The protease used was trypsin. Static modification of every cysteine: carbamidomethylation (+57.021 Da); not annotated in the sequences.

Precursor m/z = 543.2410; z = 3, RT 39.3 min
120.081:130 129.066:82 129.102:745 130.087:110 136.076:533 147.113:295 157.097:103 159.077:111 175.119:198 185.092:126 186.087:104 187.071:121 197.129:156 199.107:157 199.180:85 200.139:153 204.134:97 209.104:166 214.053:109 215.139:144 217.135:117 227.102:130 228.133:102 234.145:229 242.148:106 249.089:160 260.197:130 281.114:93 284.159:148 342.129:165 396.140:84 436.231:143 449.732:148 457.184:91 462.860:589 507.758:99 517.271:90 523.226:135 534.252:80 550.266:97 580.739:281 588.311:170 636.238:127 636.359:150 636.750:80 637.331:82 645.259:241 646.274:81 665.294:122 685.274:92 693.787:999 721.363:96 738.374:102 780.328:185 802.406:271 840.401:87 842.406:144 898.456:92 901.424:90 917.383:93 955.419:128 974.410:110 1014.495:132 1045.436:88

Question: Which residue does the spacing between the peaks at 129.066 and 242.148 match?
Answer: Gap 113.082: leucine or isoleucine (L/I), residue mass 113.084.

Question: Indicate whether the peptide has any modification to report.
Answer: No, none to report.

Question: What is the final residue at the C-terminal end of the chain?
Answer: R, arginine.

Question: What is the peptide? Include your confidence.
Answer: GALPEDAGHDNDNFR [confident, 99%]

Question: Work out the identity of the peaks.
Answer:
imm F: 120.081
b2: 129.066
y1: 175.119
b3: 242.148
int(PED): 342.129
y3: 436.231
y12^3+: 462.860
y9^2+: 523.226
y10^2+: 580.739
y11-NH3^2+: 636.750
y11^2+: 645.259
y5: 665.294
y12-NH3^2+: 685.274
y12^2+: 693.787
y6: 780.328
y7: 917.383
y8: 974.410
y9: 1045.436